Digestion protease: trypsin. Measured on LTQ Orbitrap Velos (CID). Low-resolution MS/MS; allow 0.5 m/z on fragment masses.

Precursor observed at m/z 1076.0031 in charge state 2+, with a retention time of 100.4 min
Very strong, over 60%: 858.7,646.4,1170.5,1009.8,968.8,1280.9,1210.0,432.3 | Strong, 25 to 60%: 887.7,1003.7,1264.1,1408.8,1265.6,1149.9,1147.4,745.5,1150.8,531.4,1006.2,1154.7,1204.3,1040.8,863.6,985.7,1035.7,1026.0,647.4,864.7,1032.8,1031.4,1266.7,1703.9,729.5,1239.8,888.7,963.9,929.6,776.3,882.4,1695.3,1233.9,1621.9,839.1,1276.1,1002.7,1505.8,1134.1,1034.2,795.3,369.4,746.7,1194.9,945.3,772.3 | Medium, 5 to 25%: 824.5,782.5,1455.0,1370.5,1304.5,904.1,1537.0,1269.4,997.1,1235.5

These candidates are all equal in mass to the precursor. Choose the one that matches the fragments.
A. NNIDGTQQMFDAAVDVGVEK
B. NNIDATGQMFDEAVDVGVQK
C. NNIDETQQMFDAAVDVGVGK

(A)
Number of matched b and y ions: 13 for A, 3 for B and 1 for C.

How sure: confident, 99%
Peaks accounted for:
432.3 → y4
531.4 → y5
646.4 → y6
745.5 → y7
887.7 → y9
1149.9 → y11
1280.9 → y12
1408.8 → y13
1537.0 → y14
1505.8 → b14
839.1 → y16-H2O++
1002.7 → y10 or b9
647.4 → y6 isotope
746.7 → y7 isotope
888.7 → y9 isotope